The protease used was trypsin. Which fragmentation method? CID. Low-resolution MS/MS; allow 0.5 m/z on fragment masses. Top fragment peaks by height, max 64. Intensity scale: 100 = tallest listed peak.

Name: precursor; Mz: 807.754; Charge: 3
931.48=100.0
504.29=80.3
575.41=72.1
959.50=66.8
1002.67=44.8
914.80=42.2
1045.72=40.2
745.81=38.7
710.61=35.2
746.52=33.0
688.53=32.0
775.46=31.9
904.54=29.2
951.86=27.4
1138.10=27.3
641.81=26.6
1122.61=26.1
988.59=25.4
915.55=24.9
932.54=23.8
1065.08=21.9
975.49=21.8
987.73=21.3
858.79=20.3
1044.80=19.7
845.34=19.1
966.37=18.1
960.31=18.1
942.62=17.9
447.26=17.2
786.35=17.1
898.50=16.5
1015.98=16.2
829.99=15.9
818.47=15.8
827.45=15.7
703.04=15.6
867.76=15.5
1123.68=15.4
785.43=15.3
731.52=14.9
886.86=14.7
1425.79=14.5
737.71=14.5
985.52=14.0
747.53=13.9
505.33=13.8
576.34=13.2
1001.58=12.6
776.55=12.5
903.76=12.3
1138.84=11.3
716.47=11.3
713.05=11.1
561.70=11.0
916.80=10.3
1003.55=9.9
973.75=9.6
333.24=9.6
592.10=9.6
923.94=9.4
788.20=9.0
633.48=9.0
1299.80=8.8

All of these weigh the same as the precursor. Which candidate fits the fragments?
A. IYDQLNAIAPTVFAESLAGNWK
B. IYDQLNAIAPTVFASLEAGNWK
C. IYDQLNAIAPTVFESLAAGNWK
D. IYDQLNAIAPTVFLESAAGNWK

Chosen: A (IYDQLNAIAPTVFAESLAGNWK). Ion types: b and y; matched: 20 for A, 18 for B, 17 for C and 17 for D.

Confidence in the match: 99%
Assignments:
m/z 333.24: y2
m/z 447.26: y3
m/z 504.29: y4
m/z 575.41: y5
m/z 688.53: y6
m/z 775.46: y7
m/z 904.54: y8
m/z 975.49: y9
m/z 1122.61: y10
m/z 710.61: y13^2
m/z 745.81: y14^2
m/z 951.86: y18^2
m/z 633.48: b5
m/z 818.47: b7
m/z 931.48: b8
m/z 1002.67: b9
m/z 1299.80: b12
m/z 867.76: b16^2
m/z 923.94: b17^2
m/z 959.50: b18^2
m/z 1138.10: b21^2
m/z 985.52: b9-NH3
m/z 592.10: b11-H2O^2
m/z 505.33: y4+i
m/z 576.34: y5+i
m/z 776.55: y7+i
m/z 932.54: b8+i
m/z 1003.55: b9+i
m/z 1123.68: y10+i